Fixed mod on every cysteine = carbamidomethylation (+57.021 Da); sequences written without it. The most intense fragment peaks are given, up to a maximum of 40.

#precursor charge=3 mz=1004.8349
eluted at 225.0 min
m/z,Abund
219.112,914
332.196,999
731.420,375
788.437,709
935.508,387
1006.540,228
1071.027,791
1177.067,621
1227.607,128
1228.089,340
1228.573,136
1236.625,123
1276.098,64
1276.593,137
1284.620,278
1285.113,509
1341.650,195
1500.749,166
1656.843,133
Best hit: FALLNTPDPSYHGVTYTEAFGPAAFIGR 0.90
Modifications: none
Molecular formula: C141H202N34O40
Calculated mass: 3011.4818 Da
Bonds covered: 13 of 27
From protein: O-acetylhomoserine (Thiol)-lyase (PP_2528, Q88JW9)
Species: Pseudomonas putida
Precursor neutral mass: 3011.483 Da
Order not shown by the fragments: F1-A2, P7-D8, P9-H12, G13-V14, T15-Y16, T17-E18, P22-R28
Explained peaks: 219.112 is b2; 332.196 is b3; 731.420 is y7; 788.437 is y8; 935.508 is y9; 1006.540 is y10; 1071.027 is y20^2; 1177.067 is y22^2; 1227.607 is y23^2; 1236.625 is y12; 1276.098 is y24-NH3^2; 1276.593 is y24-NH3^2 13C; 1284.620 is y24^2; 1285.113 is y24^2 13C; 1500.749 is y14; 1656.843 is y16

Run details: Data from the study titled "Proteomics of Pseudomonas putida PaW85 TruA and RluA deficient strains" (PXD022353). This one is from Pseudomonas putida KT2440. Sample conditions: strain: PaW85 (KT2440 isogenic); material: whole cells; genotype: truA deletion; medium: M9 glucose + casamino acids; time: mid-log phase. Proteolytic enzyme: trypsin. Data acquired on LTQ Orbitrap XL.